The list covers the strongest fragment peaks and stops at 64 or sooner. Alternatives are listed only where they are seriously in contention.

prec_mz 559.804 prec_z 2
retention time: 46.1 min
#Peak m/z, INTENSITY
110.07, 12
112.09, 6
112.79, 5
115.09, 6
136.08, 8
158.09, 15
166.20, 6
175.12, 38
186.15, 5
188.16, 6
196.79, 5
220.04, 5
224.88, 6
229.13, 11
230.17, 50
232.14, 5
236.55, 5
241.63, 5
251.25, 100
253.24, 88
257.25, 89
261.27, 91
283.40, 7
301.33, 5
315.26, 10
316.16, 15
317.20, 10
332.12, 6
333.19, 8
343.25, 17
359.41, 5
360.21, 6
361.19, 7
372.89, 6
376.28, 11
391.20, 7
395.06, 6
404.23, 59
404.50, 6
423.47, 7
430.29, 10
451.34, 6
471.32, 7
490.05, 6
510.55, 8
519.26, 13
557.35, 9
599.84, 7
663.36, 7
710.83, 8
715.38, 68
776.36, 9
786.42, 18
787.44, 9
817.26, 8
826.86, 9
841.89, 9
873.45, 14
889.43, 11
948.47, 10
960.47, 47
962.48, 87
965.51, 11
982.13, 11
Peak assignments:
175.12,y1
333.19,y3
404.23,y4
519.26,y5
776.36,y7
343.25,b1
471.32,b2
715.38,b4
786.42,b5
873.45,b6
158.09,y1-NH3
229.13,y2-NH3
316.16,y3-NH3
315.26,a1
112.09,immonium R-NH3
230.17,whole tag
Putative IDs:
  [TMT6plex]-LQEDASAR (prob. 0.99)
PTMs: a TMT 6/10/11-plex tag on the N-terminus; Formula: C43[13C]4H80N13[15N]O17; Calculated monoisotopic mass: 1117.5930 Da; Share of listed intensity explained: 31%; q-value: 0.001; Protein match: Sperm flagellar protein 2 (MGAL_10B022787, A0A8B6BJV7); Position in protein: 299-306; Protein's organism: Mytilus galloprovincialis; Observed mass: 1117.593 Da

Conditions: The sample was obtained from Mytilus galloprovincialis. The sample: run type: fraction series; material: gills; mixed conditions: control, solvent control (acetone) and TDCPP 10 µg/L at 7 and 28 days; extract: high pH reversed-phase peptide fraction; fraction: fraction 1. The peptides come from proteins digested with trypsin. Instrument | LTQ Orbitrap Elite.